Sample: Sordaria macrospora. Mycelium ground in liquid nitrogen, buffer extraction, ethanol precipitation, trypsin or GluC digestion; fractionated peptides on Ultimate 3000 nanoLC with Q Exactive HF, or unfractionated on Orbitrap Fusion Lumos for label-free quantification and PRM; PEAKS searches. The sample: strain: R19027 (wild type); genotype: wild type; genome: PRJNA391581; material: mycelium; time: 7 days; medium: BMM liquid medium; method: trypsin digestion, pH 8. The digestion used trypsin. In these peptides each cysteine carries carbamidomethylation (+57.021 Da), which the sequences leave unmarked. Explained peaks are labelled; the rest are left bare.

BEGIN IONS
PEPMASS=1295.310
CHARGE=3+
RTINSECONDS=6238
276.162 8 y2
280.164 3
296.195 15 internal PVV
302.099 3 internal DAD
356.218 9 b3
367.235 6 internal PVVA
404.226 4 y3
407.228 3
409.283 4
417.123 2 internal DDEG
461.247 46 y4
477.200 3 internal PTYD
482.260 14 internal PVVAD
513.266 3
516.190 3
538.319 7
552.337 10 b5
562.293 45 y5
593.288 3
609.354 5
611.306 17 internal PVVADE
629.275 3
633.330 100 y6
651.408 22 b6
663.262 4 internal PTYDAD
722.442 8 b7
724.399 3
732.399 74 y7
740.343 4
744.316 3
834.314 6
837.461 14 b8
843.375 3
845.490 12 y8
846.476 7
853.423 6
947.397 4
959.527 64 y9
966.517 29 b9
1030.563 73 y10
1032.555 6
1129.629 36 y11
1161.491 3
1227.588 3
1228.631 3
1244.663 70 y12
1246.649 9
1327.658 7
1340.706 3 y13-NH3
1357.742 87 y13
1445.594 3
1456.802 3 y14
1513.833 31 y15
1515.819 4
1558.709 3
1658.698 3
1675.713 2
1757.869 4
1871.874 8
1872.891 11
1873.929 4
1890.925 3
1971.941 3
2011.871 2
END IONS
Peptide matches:
- IIEPVVADEPTYDADGNLVDDEGVLDVANIVATGQTR, high, 99%
Modifications: none; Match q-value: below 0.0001; Protein match: Chromatin remodeling complex subunit (SMACR_09332, A0A8S8ZGI1); Position in protein: 322-358; Protein's organism: Sordaria macrospora; Observed mass: 3882.908 Da; Order not shown by the fragments: I1-E3, P4-V5, P10-E22, T36-R37